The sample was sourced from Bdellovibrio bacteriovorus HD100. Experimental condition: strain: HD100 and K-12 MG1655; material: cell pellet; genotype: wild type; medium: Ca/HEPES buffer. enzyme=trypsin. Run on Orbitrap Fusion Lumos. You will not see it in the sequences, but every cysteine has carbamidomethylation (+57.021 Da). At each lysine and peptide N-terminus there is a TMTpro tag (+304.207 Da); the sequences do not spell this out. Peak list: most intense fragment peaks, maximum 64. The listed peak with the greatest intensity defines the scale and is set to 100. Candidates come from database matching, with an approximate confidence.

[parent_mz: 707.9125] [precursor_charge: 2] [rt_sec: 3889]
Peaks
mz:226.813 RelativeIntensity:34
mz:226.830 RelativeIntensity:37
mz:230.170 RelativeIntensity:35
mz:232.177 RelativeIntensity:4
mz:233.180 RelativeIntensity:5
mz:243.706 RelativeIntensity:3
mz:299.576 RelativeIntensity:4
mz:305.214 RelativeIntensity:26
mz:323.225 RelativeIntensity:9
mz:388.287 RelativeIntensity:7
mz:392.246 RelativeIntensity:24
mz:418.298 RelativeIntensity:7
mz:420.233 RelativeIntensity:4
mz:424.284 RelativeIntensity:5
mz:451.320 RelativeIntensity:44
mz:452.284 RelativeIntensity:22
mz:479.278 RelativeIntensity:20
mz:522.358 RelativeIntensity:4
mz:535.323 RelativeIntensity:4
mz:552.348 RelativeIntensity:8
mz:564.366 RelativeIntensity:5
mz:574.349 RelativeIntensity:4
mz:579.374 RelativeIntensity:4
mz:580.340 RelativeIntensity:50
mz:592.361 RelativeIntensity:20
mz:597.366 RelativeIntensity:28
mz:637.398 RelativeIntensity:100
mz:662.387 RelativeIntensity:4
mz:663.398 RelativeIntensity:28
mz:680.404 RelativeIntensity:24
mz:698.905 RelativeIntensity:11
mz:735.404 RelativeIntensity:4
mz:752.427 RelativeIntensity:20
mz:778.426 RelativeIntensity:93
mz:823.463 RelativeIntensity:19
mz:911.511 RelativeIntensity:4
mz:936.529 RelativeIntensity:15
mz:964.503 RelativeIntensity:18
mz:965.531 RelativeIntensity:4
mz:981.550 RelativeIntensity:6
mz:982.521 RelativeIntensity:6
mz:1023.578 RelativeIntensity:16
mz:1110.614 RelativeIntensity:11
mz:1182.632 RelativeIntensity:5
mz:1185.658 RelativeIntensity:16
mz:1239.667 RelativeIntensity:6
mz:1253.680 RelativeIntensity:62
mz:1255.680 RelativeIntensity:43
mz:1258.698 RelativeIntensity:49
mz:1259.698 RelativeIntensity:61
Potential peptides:
1) SSLADWK [very strong]
Mods: only the fixed ones
Backbone bonds with an ion: 6 of 6
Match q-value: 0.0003
Protein: Putative siderophore biosynthesis protein IucC (iucC, Q6MMQ2)
Protein's organism: Bdellovibrio bacteriovorus
Neutral mass: 1413.810 Da
Order taken from the database: none
Identified fragments: 637.398: y2, 778.426: b5, 451.320: y1, 663.398: b4, 305.214: whole tag, 392.246: b1, 752.427: y3, 592.361: b3, 479.278: b2, 823.463: y4, 964.503: b6, 1023.578: y6, 698.905: precursor-H2O 2+, 564.366: a3, 574.349: b3-H2O, 735.404: y3-NH3